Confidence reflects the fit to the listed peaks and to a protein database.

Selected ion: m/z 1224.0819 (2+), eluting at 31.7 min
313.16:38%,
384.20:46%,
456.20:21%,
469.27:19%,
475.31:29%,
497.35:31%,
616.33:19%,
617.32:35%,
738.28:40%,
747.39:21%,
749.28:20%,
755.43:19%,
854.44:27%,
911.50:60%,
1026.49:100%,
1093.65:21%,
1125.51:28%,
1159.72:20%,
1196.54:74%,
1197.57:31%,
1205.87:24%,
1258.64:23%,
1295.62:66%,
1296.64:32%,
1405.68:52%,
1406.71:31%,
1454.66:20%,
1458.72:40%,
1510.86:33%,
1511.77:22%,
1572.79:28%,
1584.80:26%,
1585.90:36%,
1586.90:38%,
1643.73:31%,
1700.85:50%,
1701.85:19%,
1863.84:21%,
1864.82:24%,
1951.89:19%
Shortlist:
- IAQALSYGANYVAVDGTYDDANR | 99%
Modifications: none
Chemical formula: C106H159N29O38
Monoisotopic mass: 2446.1401 Da
Precursor mass error: +3.7 ppm
Matched intensity: 61%
Backbone bonds with an ion: 15 of 22
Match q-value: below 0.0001
Protein: Threonine synthase (Nmar_1549, A9A4Z1)
Position in protein: 160-182
Species: Nitrosopumilus maritimus
Assignments: 475.31 = y4 | 854.44 = y7 | 911.50 = y8 | 1026.49 = y9 | 1125.51 = y10 | 1196.54 = y11 | 1295.62 = y12 | 1458.72 = y13 | 1572.79 = y14 | 1643.73 = y15 | 1700.85 = y16 | 1863.84 = y17 | 313.16 = b3 | 384.20 = b4 | 497.35 = b5 | 747.39 = b7 | 469.27 = a5 | 1197.57 = y11 M+1 | 1296.64 = y12 M+1 | 1701.85 = y16 M+1 | 1864.82 = y17 M+1

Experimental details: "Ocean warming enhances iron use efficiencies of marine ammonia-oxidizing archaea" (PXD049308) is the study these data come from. Derived from Nitrosopumilus maritimus SCM1. Recorded for this sample: strain: SCM1; material: whole cells; medium: trace metal clean medium with 1 mM ammonia. Protease for the digest: trypsin. The mass spectrometer was Orbitrap Fusion. Fragment masses are of low resolution, good to about 0.5 m/z.